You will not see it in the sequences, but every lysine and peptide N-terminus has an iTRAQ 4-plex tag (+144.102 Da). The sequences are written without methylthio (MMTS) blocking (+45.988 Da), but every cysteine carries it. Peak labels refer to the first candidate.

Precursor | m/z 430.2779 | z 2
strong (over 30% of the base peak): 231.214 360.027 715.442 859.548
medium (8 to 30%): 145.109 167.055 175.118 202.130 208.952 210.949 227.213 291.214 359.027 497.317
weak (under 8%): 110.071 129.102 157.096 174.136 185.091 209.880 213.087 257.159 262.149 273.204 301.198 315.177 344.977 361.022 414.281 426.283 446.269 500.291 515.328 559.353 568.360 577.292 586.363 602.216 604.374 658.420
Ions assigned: 859.548 -> parent, 175.118 -> y1, 145.109 -> intact tag, 497.317 -> b4-H2O, 202.130 -> b1, 586.363 -> b5, 301.198 -> b2, 559.353 -> y5, 658.420 -> y6, 568.360 -> b5-H2O, 414.281 -> b3, 174.136 -> a1, 273.204 -> a2, 446.269 -> y4, 515.328 -> b4, 257.159 -> y2-NH3
Best hit: GVLTAVR
Estimated confidence: 0.99
Mods: only the fixed ones; Formula: C35[13C]3H70N11[15N]O10; Monoisotopic mass: 858.5409 Da; Intensity explained: 41%; Backbone bonds with an ion: 6 of 6; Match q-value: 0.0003; Precursor neutral mass: 858.541 Da

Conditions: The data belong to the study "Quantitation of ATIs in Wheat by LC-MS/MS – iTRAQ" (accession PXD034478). The study's record names Triticum aestivum and Triticum turgidum subsp. durum. Amylase/trypsin inhibitors (ATIs) were silenced in common wheat (Bobwhite, by RNAi) and durum wheat (Svevo, by CRISPR-Cas9 editing), and controls and silenced lines were compared by several LC-MS/MS quantitation approaches. In this iTRAQ dataset each durum or common wheat repetition combined the control cultivar (two channels) and one silenced line (two channels) in a 4-plex, fractionated into 12 high-pH fractions. Sample details: material: wholemeal flour (grain); extract: total extractable protein (50% 1-propanol, Tris-HCl, DTT), tryptic peptides; itraq mix: control cultivar (114, 116) and ATI-silenced line (115, 117). Peptides were generated by digestion with trypsin. What were the spectra measured on? Q Exactive HF.